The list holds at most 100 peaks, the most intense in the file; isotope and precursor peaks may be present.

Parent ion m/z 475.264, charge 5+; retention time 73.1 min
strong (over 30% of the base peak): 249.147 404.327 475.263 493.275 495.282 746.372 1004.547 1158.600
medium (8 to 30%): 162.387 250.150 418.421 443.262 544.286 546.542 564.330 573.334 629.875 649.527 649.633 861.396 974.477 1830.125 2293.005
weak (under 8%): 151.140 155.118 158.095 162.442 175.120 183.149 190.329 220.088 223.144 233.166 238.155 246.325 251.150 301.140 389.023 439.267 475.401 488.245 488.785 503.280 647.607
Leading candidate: KLTPGHELQPLALIDARPC(cam)SR 0.90
Mods: carbamidomethylation on C19 | Formula: C103H174N32O30S | Bond coverage: 7 of 20 | Neutral mass: 2371.284 Da
Interpreted peaks: y1-NH3+ 158.095, y1+ 175.120, p^5 475.263, y9++ 544.286, y6+ 746.372, y7+ 861.396, y8+ 974.477, b9+ 1004.547, y10+ 1158.600

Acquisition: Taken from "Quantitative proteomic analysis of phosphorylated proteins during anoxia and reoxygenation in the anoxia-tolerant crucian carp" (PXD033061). Species of origin: Carassius carassius. Recorded for this sample: material: brain; extract: phosphopeptides (TiO2 enrichment). Proteolysis was carried out with trypsin. The experiment used Q Exactive as its mass spectrometer.